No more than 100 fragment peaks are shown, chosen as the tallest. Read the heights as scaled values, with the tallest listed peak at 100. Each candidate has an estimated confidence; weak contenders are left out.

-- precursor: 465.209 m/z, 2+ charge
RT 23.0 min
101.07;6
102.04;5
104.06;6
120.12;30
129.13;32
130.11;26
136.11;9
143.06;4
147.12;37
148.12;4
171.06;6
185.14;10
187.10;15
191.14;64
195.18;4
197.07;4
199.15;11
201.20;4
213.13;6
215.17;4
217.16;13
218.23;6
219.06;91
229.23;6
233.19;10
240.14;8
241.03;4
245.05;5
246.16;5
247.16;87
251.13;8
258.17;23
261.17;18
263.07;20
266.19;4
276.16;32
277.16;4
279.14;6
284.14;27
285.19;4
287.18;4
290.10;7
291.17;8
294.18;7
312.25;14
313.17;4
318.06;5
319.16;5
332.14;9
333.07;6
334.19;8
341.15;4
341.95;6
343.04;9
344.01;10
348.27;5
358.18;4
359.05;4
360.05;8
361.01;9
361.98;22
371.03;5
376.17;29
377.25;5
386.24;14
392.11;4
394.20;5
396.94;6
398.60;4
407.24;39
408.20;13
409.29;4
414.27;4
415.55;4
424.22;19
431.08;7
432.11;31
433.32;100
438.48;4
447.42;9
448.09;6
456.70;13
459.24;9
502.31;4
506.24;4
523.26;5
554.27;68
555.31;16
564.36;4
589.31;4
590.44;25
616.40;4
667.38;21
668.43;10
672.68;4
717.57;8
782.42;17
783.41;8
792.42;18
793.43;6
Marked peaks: {"147.12": "y1", "276.16": "y2", "407.24": "y3", "554.27": "y4", "667.38": "y5", "782.42": "y6", "263.07": "b2", "376.17": "b3", "523.26": "b4", "129.13": "y1-18", "258.17": "y2-18", "245.05": "b2-18", "358.18": "b3-18", "348.27": "a3", "104.06": "immonium M", "120.12": "immonium F", "377.25": "b3 isotope", "408.20": "y3 isotope", "555.31": "y4 isotope", "668.43": "y5 isotope"}
Candidates, best first:
- M(ox)DIFMEK [secure]
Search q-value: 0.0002; Source protein: Bacterial Pleckstrin homology domain-containing protein (Ccel_0393, B8I5W1); Residues: 1-7; Organism: Ruminiclostridium cellulolyticum; Observed mass: 928.403 Da; Order taken from the database: none

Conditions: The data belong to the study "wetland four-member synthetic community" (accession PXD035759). The digest was prepared with trypsin. The fragmentation method was HCD, and the measurements were made on LTQ Orbitrap Elite. Low-resolution MS/MS; allow 0.5 m/z on fragment masses.